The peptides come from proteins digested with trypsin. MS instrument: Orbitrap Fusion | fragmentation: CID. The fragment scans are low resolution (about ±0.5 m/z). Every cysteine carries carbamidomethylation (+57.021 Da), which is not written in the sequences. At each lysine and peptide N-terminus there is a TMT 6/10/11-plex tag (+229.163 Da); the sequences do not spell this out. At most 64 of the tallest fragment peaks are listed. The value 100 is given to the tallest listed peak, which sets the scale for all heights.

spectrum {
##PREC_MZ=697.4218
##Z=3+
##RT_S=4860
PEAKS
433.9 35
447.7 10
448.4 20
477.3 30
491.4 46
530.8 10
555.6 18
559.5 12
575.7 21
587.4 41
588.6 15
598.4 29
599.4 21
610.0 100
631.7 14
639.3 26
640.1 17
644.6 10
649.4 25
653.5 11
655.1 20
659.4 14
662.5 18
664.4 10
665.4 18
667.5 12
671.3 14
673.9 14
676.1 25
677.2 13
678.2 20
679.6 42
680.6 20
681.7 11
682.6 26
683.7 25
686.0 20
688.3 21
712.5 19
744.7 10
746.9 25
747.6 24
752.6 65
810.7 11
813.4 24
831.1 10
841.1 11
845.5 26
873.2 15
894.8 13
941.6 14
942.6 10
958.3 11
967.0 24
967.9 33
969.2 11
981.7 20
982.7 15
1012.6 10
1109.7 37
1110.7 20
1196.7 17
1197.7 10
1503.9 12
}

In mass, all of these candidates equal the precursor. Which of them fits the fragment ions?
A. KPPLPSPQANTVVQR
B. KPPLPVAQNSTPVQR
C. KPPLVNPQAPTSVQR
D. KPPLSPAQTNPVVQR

Choose D, KPPLSPAQTNPVVQR. How many b and y ions match? 14 for A, 10 for B, 10 for C and 21 for D.

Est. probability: 99%
Fragment assignments: 491.4 b5++; 555.6 y10++; 559.5 a1+; 575.7 b7++; 587.4 b1+; 588.6 b1+ iso1; 598.4 y5+; 639.3 b8++; 667.5 b2-NH3+; 712.5 y6+; 746.9 b10++; 752.6 y14++; 813.4 y7+; 845.5 b12++; 894.8 b13++ or b4+; 941.6 y8+; 942.6 y8+ iso1; 981.7 b5+; 982.7 b5+ iso1; 1012.6 y9+; 1109.7 y10+; 1110.7 y10+ iso1; 1196.7 y11+; 1197.7 y11+ iso1; 1503.9 y14+